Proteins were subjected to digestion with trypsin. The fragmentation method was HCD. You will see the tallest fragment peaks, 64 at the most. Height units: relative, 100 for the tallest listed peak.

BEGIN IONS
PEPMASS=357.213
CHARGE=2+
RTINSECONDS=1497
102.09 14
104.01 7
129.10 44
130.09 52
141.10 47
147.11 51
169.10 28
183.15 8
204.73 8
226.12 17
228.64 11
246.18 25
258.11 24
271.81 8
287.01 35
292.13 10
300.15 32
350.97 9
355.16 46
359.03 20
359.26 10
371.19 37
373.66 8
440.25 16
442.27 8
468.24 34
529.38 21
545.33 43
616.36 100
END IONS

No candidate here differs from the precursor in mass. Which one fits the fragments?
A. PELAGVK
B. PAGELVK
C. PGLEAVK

PAGELVK, labeled B.

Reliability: 99%
Annotation: 147.11 y1, 246.18 y2, 359.26 y3, 545.33 y5, 616.36 y6, 169.10 b2, 226.12 b3, 355.16 b4, 468.24 b5, 129.10 y1-H2O, 130.09 y1-NH3, 141.10 a2, 440.25 a5, 258.11 internal AGE, 300.15 internal GEL, 371.19 internal AGEL